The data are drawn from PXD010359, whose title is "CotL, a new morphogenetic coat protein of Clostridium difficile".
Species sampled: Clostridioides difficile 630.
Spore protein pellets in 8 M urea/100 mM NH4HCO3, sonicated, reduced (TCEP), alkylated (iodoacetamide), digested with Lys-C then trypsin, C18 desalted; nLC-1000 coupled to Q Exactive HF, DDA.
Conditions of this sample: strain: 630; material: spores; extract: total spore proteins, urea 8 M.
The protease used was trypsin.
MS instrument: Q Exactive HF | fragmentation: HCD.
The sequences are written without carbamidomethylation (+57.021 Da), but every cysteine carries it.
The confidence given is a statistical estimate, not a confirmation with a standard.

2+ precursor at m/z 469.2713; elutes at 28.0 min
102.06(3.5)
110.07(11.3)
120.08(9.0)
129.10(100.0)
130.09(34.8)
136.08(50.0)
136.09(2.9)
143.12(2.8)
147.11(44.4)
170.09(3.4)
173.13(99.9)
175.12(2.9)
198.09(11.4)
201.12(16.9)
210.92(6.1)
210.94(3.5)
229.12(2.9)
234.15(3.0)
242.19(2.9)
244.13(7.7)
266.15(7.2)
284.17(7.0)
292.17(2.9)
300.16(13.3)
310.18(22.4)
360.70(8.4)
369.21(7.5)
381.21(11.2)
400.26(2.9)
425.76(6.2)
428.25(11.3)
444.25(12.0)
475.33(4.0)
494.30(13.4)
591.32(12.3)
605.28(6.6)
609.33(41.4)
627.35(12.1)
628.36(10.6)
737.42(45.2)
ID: SLKDIAYK
Probability correct: 99%
Next best: none in contention
Modifications: none; Calculated mass: 936.5280 Da; Mass error: +0.0 ppm; Explained intensity: 85%; Bond coverage: 7 of 7; Protein's organism: Clostridioides difficile; Measured neutral mass: 936.528 Da
What each peak is: 129.10 y1-H2O, 173.13 a2, 136.08 Y immonium, 737.42 y6, 147.11 y1, 609.33 y5, 130.09 y1-NH3, 310.18 y2, 201.12 b2, 494.30 y4, 300.16 internal DIA, 591.32 y5-H2O, 444.25 b4, 428.25 internal KDIA, 381.21 y3, 628.36 b6, 360.70 y6-NH3²⁺, 244.13 internal KD, 369.21 y6²⁺, 425.76 y7²⁺, 242.19 internal LK, 229.12 internal DI, 292.17 y2-H2O